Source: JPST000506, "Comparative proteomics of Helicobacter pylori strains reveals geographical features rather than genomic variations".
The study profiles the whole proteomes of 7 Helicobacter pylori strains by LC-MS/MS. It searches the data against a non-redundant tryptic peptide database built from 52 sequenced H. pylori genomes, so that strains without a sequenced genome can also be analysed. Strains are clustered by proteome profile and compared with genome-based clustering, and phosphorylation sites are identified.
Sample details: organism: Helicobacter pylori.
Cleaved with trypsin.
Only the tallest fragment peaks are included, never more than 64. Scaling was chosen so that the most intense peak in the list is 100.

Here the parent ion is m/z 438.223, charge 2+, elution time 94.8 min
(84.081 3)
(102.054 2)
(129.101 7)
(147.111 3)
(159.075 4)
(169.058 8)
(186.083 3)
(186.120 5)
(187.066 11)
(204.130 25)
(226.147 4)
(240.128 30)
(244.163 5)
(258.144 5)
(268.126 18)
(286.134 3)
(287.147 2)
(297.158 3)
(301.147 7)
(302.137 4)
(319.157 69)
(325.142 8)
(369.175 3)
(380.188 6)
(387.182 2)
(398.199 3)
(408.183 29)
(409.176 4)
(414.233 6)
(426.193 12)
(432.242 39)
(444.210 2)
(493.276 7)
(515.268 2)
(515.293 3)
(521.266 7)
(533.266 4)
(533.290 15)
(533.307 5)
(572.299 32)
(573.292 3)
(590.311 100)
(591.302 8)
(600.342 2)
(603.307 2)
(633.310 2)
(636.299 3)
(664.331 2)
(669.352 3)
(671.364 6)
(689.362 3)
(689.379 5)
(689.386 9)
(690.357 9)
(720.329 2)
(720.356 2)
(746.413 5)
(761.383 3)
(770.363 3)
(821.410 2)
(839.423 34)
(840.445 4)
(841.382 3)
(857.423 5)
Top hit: EGVGTIN(deam)GK [0.99]
Modifications: deamidation on N7 | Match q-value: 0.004 | Source protein: Beta sliding clamp (dnaN, O25242) | Protein positions: 65-73 | Taxon: Helicobacter pylori | Order not shown by the fragments: none
Peak labels:
(84.081 3) <Imm-K-NH3>
(102.054 2) <a1>
(129.101 7) <y1-H2O>
(147.111 3) <y1>
(159.075 4) <a2>
(169.058 8) <b2-H2O>
(186.083 3) <unassigned>
(186.120 5) <unassigned>
(187.066 11) <unassigned>
(204.130 25) <y2>
(226.147 4) <unassigned>
(240.128 30) <unassigned>
(244.163 5) <unassigned>
(258.144 5) <a3>
(268.126 18) <b3-H2O>
(286.134 3) <b3>
(287.147 2) <y6-NH3++>
(297.158 3) <unassigned>
(301.147 7) <y3-H2O>
(302.137 4) <y3-NH3>
(319.157 69) <y3>
(325.142 8) <unassigned>
(369.175 3) <unassigned>
(380.188 6) <unassigned>
(387.182 2) <int GTIN(deam)>
(398.199 3) <unassigned>
(408.183 29) <unassigned>
(409.176 4) <unassigned>
(414.233 6) <y4-H2O>
(426.193 12) <b5-H2O>
(432.242 39) <y4>
(444.210 2) <b5>
(493.276 7) <unassigned>
(515.268 2) <unassigned>
(515.293 3) <unassigned>
(521.266 7) <unassigned>
(533.266 4) <unassigned>
(533.290 15) <y5>
(533.307 5) <unassigned>
(572.299 32) <y6-H2O>
(573.292 3) <y6-NH3>
(590.311 100) <y6>
(591.302 8) <unassigned>
(600.342 2) <unassigned>
(603.307 2) <unassigned>
(633.310 2) <unassigned>
(636.299 3) <unassigned>
(664.331 2) <unassigned>
(669.352 3) <unassigned>
(671.364 6) <y7-H2O>
(689.362 3) <unassigned>
(689.379 5) <unassigned>
(689.386 9) <y7>
(690.357 9) <unassigned>
(720.329 2) <unassigned>
(720.356 2) <unassigned>
(746.413 5) <y8>
(761.383 3) <unassigned>
(770.363 3) <unassigned>
(821.410 2) <unassigned>
(839.423 34) <unassigned>
(840.445 4) <unassigned>
(841.382 3) <unassigned>
(857.423 5) <unassigned>